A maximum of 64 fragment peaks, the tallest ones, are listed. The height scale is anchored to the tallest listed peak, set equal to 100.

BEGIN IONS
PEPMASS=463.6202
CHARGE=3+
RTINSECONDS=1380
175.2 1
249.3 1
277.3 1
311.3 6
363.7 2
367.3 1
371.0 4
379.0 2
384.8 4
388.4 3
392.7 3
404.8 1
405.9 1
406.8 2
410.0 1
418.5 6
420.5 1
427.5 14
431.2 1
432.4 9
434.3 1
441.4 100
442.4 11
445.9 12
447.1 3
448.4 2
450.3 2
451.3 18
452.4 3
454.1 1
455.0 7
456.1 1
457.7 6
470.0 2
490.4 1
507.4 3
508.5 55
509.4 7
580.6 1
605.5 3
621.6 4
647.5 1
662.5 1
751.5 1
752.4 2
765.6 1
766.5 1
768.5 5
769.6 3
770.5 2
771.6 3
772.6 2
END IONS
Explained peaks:
ion	m/z
b5-H2O 2+	432.4
b5 2+	441.4
y1	451.3
y1 M+1	452.4
b6 2+	470.0
y2	508.5
y2 M+1	509.4
Interpretation: (tmtpro)-SQTFLGK(tmtpro) (almost certain)
Modified residues: a TMTpro tag on the N-terminus and a TMTpro tag on K7 | Molecular formula: C51[13C]14H107N11[15N]4O17 | Calculated monoisotopic mass: 1387.8320 Da | Precursor error: +4.8 ppm | Share of listed intensity explained: 59% | Cleavages seen: 2 of 6 | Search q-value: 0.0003 | Precursor neutral mass: 1387.839 Da

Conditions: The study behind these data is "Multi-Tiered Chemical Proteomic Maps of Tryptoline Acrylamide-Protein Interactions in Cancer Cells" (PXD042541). This sample is of Homo sapiens origin. Experimental condition: strain: Ramos; material: cells. Protease for the digest: trypsin. For these spectra the fragmentation method was CID. MS2 resolution: low (0.5 m/z tolerance).